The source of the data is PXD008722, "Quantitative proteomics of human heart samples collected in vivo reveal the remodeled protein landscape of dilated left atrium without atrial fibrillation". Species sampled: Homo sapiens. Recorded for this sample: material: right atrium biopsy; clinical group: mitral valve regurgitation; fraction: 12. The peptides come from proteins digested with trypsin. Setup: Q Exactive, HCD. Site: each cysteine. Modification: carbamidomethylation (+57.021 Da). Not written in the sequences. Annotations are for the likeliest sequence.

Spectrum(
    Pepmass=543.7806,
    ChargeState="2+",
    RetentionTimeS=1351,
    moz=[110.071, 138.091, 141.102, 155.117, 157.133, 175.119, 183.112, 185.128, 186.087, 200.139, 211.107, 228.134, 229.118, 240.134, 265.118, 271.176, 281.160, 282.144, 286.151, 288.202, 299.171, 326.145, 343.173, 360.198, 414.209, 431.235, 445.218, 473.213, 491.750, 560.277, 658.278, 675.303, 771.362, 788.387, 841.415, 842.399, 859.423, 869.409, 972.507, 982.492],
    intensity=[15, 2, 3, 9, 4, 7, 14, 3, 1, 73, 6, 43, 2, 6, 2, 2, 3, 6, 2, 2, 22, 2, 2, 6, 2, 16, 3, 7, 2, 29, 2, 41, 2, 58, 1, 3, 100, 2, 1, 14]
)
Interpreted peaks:
175.12: y1+ +R
360.20: y3+ +GQ
431.24: y4+ +A
560.28: y5+ +E
675.30: y6+ +D
788.39: y7+ +L
859.42: y8+ +A
972.51: y9+ +L
228.13: b2+ +NL
299.17: b3+ +A
286.15: y2-NH3+
343.17: y3-NH3+
414.21: y4-NH3+
658.28: y6-NH3+
771.36: y7-NH3+
841.42: y8-H2O+
842.40: y8-NH3+
211.11: b2-NH3+
281.16: b3-H2O+
282.14: b3-NH3+
200.14: a2+
271.18: a3+
157.13: internal LA-CO
185.13: internal LA
186.09: internal GQ
229.12: internal LD
Candidate sequences:
#1 NLALDEAGQR (secure, 99%)
Modified residues: none | Formula: C44H75N15O17 | Matched intensity: 84% | Cleavages seen: 8 of 9 | Taxon: Homo sapiens | Residues whose order the peaks leave open: G8-Q9